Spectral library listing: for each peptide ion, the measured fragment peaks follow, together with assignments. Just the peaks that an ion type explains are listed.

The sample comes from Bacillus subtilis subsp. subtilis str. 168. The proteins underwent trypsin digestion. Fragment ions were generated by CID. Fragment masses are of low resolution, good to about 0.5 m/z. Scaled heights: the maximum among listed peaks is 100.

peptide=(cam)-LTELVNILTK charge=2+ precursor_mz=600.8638
231.1 <7> (y2-NH3) | 248.2 <9> (y2) | 254.2 <7> (b2-H2O) | 272.1 <12> (b2) |
361.3 <8> (y3) | 383.3 <14> (b3-H2O) | 401.2 <18> (b3) | 474.3 <6> (y4) |
486.4 <5> (a4) | 514.3 <26> (b4) | 588.5 <47> (y5) | 591.8 <51> (parent-H2O^2) |
613.5 <8> (b5) | 687.4 <50> (y6) | 800.5 <42> (y7) | 840.6 <21> (b7) |
929.6 <100> (y8) | 936.6 <5> (b8-NH3) | 953.6 <18> (b8) | 1030.8 <16> (y9)
Confidence: 0.85

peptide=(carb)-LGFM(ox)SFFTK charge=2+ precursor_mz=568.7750
333.3 <9> (a3) | 395.3 <14> (y3) | 542.4 <11> (y4) | 560.0 <100> (parent-H2O^2) |
629.4 <21> (y5) | 724.5 <17> (b6-H2O) | 725.5 <6> (b6-H2O M+1) | 776.4 <20> (y6) |
777.5 <11> (y6 M+1) | 889.5 <9> (b7) | 923.5 <6> (y7) | 980.6 <44> (y8) |
990.6 <8> (b8)
Confidence: 0.85

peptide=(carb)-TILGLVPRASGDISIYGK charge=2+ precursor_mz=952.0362
367.3 <49> (y3) | 371.2 <16> (b3) | 428.2 <48> (b4) | 480.3 <14> (y4) |
541.3 <26> (b5) | 567.4 <17> (y5) | 632.4 <9> (y12^2) | 640.3 <12> (b6) |
680.4 <51> (y6) | 681.4 <18> (y6 M+1) | 823.8 <24> (y16^2) | 939.7 <15> (y9) |
1223.7 <88> (b12) | 1224.8 <54> (b12 M+1) | 1245.7 <16> (y12-H2O) | 1263.7 <100> (y12) |
1264.7 <58> (y12 M+1) | 1336.8 <18> (b13) | 1337.9 <17> (b13 M+1) | 1362.9 <22> (y13) |
1363.8 <19> (y13 M+1) | 1405.8 <10> (b14-H2O) | 1406.9 <12> (b14-NH3) | 1423.9 <16> (b14) |
1424.9 <13> (b14 M+1) | 1532.9 <22> (y15) | 1534.0 <10> (y15 M+1) | 1536.9 <55> (b15) |
1537.9 <37> (b15 M+1) | 1700.0 <25> (b16) | 1701.0 <19> (b16 M+1)
Confidence: 0.90